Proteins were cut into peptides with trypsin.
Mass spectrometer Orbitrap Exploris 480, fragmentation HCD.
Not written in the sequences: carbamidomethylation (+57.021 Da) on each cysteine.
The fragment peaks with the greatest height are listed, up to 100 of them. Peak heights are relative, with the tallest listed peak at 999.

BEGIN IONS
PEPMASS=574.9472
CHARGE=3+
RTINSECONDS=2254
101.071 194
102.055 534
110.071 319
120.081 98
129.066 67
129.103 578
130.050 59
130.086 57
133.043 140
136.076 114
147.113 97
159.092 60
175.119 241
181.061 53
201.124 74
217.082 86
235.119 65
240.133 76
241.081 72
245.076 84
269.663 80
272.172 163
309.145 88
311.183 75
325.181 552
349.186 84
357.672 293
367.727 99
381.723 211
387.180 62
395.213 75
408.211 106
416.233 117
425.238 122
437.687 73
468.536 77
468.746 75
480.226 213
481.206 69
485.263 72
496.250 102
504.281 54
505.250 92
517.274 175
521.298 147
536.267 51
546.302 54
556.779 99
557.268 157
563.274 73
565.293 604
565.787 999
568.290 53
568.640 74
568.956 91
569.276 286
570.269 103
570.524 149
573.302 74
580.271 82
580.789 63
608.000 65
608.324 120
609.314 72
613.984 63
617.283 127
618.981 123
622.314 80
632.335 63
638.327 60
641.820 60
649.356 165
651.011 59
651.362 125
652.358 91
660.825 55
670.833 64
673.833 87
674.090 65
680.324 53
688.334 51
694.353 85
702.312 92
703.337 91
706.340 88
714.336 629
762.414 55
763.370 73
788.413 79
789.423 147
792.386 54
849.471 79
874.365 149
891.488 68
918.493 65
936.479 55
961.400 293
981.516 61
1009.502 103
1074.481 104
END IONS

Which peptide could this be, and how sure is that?
GRGHLQISCPHMSSR (firm, 99%)

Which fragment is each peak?
101.071 (imm. Q), 110.071 (imm. H), 133.043 (imm. C(cam)), 175.119 (y1), 309.145 (y5++), 325.181 (b6++), 349.186 (y3), 357.672 (y6++), 381.723 (b7++), 408.211 (b4), 416.233 (b8-H2O++), 425.238 (b8++), 437.687 (y7++), 480.226 (y4), 481.206 (y8++), 496.250 (b9-H2O++), 505.250 (b9++), 521.298 (b5), 569.276 (precursor-NH3+++), 617.283 (y5), 622.314 (b11++), 649.356 (b6), 714.336 (y6), 849.471 (b8), 874.365 (y7), 961.400 (y8), 1009.502 (b9), 1074.481 (y9)

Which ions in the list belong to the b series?
b4, b5, b6, b7, b8, b9 and b11.

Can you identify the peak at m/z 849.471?
At m/z 849.471: b8, corresponding to the first 8 residues (GRGHLQIS), charge 1+.